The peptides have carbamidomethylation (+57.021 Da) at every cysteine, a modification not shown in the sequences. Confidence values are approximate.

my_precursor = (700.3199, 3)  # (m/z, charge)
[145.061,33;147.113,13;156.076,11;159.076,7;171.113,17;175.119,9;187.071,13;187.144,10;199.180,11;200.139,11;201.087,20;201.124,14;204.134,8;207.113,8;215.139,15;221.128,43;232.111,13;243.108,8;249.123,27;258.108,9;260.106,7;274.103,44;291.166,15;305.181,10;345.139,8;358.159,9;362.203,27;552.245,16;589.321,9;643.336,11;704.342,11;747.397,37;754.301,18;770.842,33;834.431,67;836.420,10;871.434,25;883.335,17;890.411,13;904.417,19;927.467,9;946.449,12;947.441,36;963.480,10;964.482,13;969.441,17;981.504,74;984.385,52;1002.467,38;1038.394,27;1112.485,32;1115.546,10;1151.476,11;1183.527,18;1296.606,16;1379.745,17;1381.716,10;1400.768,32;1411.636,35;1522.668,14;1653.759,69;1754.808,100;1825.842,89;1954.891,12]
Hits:
1. SGEATLEDLAKTESDCSSAK (0.99)
Elemental formula: C83H139N23O38S
Calculated mass: 2097.9372 Da
Precursor error: +0.3 ppm
Explained intensity: 54%
Bonds covered: 15 of 19
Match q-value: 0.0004
Assignments:
ion	m/z
y16	1754.808
y17	1825.842
y15	1653.759
y9	984.385
b3	274.103
y13	1411.636
y14 2+	770.842
b2	145.061
y10	1112.485
internal EA	201.087
y17-H2O 2+	904.417
y11	1183.527
y7	754.301
b10-H2O	969.441
y8	883.335
y12	1296.606
y5	552.245
internal TL	215.139
y2-NH3	201.124
y14-H2O	1522.668
internal GE	187.071
y1	147.113
y18	1954.891
y2-H2O	200.139
y3	305.181
b11	1115.546
internal TL-CO	187.144
internal GEA	258.108
internal LED	358.159
b4	345.139
internal SA	159.076

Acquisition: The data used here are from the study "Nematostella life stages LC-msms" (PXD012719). Origin (species): Nematostella vectensis. Protein digestion was performed with trypsin. Measurements were performed with Q Exactive as the instrument. Fragment m/z values are singly charged equivalents where a charge could be assigned, and as recorded otherwise.